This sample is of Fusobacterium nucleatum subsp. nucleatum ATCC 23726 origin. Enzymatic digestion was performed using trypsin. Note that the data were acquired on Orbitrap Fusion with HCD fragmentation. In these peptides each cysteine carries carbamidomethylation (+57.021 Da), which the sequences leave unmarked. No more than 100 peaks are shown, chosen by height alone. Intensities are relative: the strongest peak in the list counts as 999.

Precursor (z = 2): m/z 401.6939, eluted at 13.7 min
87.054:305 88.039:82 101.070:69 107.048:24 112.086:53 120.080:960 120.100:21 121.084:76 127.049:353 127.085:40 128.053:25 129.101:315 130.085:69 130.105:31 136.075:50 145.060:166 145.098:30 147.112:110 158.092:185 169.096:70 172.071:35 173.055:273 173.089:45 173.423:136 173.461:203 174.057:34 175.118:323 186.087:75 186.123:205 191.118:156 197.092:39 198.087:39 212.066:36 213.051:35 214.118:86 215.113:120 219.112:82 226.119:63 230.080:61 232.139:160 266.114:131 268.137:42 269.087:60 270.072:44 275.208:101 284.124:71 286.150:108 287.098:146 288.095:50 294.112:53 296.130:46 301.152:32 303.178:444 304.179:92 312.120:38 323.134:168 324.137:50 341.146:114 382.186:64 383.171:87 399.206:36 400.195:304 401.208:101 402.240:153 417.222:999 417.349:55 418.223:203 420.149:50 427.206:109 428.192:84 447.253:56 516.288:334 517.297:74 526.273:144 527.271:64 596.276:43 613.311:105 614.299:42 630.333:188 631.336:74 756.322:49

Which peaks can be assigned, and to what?
87.054  immonium N
88.039  immonium D
112.086  immonium R-NH3
145.060  a2
158.092  y1-NH3
173.055  b2
175.118  y1
215.113  y2-NH3
232.139  y2
269.087  b3-H2O
270.072  b3-NH3
286.150  y3-NH3
287.098  b3
303.178  y3
304.179  y3 13C
417.222  y4
418.223  y4 13C
516.288  y5
613.311  y6-NH3
630.333  y6
631.336  y6 13C

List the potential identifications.
GDNVNAGR
Confidence: confident, 99%
Alternatives: none

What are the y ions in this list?
y1, y2, y3, y4, y5 and y6.